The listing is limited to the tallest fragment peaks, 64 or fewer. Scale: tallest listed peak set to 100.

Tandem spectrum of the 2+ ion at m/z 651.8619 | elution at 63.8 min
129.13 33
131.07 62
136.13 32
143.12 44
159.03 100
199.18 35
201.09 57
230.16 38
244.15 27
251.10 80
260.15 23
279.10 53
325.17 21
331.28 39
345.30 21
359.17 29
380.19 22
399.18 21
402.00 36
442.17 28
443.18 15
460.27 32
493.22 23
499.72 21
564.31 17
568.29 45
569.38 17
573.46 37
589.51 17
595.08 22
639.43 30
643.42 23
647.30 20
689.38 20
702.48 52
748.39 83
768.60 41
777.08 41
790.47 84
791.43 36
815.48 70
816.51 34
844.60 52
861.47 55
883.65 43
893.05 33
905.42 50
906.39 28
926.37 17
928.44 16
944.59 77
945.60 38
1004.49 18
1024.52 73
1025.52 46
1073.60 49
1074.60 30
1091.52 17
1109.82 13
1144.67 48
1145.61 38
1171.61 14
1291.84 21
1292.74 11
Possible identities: {"SAAEELELTVLK": "almost certain, 99%"}
Calculated mass: 1301.7078 Da; Share of listed intensity explained: 33%; Bonds covered: 8 of 11; Protein: Alpha-catulin (Ctnnal1, O88327); Residues: 373-384; Taxon: Mus musculus
Matched peaks: [(129.13, "y_1-H2O"), (131.07, "a_2"), (159.03, "b_2"), (230.16, "b_3"), (260.15, "y_2"), (359.17, "b_4"), (460.27, "y_4"), (573.46, "y_5"), (702.48, "y_6"), (815.48, "y_7"), (816.51, "y_7 M+1"), (944.59, "y_8"), (945.60, "y_8 M+1"), (1073.60, "y_9"), (1074.60, "y_9 M+1"), (1144.67, "y_10"), (1145.61, "y_10 M+1")]

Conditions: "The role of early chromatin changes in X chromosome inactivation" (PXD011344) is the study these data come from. Sample from Mus musculus. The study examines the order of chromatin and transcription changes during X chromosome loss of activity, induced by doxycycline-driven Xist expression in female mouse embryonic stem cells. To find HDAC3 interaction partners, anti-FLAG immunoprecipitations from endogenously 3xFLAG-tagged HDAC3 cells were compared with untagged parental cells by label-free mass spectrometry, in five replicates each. Conditions of this sample: strain: TX1072 female embryonic stem cell line or derived clone; material: embryonic stem cell nuclear extract; extract: anti-FLAG immunoprecipitation, on-bead digest. Protease used: trypsin. Run on Orbitrap Fusion, fragmented with HCD. Fragment tolerance: 0.5 m/z.